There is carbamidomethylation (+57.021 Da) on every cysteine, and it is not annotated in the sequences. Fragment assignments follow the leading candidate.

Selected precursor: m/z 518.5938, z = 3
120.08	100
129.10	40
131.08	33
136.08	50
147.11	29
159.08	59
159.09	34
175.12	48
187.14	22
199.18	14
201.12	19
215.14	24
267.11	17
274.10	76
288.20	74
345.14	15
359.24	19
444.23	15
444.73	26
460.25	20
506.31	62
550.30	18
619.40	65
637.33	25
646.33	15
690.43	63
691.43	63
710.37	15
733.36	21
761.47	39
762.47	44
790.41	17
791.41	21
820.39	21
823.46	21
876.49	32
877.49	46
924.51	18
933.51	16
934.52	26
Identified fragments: 288.20 is y2, 175.12 is y1, 159.09 is imm. W, 637.33 is b6, 733.36 is y6, 820.39 is y7, 460.25 is y4, 550.30 is b5, 267.11 is b2, 646.33 is y5
Peptide candidates:
* HELGLSPSSWGDIR: 99%
PTMs: none; Matched intensity: 21%; Bonds covered: 9 of 13; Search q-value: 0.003; Residues whose order the peaks leave open: H1-E2, L3-L5, G11-D12

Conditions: Digestion: trypsin. Instrument = Q Exactive HF; fragmentation = HCD.